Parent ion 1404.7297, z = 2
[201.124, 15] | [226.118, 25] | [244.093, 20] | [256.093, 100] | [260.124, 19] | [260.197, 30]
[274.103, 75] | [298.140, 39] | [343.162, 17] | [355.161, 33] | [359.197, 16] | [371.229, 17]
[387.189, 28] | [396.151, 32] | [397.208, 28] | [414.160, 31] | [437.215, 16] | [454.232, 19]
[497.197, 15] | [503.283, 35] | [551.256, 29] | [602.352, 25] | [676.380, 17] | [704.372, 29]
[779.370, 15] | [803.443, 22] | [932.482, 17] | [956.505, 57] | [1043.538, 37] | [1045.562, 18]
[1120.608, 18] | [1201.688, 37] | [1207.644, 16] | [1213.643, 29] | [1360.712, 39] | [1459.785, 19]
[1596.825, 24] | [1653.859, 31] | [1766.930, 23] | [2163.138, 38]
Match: DSAISATPAEVLGHVFGLSPQEVNELK [99%]
PTMs: none; Molecular formula: C124H198N32O42; Monoisotopic mass: 2807.4341 Da; Error: +3.8 ppm; Share of listed intensity explained: 72%; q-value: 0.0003; Residues whose order the peaks leave open: D1-A3, S5-T7, P8-V11, G17-L18, P20-E22, N24-E25, L26-K27
Ion assignments: 201.124 [int. IS], 226.118 [int. PQ], 244.093 [int. NE], 256.093 [b3-H2O], 260.124 [int. SAT], 260.197 [y2], 274.103 [b3], 298.140 [int. PAE], 343.162 [int. EVN], 355.161 [int. PQE], 371.229 [y3-H2O], 387.189 [b4], 397.208 [int. PAEV], 454.232 [int. PQEV], 503.283 [y4], 602.352 [y5], 956.505 [y8], 1043.538 [y9], 1213.643 [y11], 1360.712 [y12], 1459.785 [y13], 1596.825 [y14], 1653.859 [y15], 1766.930 [y16], 2163.138 [y20]

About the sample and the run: The enzyme used for digestion was trypsin. The fragments were produced by HCD.